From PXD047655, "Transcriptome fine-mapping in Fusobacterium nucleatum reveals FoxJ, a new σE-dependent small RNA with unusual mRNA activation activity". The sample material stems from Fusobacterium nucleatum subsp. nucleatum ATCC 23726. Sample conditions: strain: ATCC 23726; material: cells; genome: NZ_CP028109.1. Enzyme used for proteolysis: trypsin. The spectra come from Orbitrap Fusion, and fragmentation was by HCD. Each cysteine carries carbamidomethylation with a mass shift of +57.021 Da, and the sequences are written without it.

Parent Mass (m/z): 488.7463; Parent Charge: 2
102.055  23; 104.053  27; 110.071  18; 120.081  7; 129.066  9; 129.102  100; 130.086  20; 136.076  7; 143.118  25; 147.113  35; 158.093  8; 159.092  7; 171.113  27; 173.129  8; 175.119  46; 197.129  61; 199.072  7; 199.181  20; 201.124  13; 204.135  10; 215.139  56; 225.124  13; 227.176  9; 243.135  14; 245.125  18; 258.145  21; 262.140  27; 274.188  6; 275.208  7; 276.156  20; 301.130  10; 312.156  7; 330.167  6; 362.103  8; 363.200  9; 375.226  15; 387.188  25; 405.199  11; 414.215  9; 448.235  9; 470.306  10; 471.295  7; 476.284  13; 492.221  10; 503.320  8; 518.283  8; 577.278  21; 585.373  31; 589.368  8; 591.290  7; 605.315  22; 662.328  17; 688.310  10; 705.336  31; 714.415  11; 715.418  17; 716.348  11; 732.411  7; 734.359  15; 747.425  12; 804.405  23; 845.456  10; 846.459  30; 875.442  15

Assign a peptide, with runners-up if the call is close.
ELESLEEK, 0.99

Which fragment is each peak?
y(1) (147.113) | y(2) (276.156) | y(3) (405.199) | y(4) (518.283) | y(5) (605.315) | y(6) (734.359) | b(2) (243.135) | y(1)-H2O (129.102) | y(1)-NH3 (130.086) | y(2)-H2O (258.145) | y(3)-H2O (387.188) | y(6)-H2O (716.348) | b(2)-H2O (225.124) | a(1) (102.055) | a(2) (215.139) | internal LES-H2O (312.156) | internal LES (330.167)

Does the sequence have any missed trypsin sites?
None.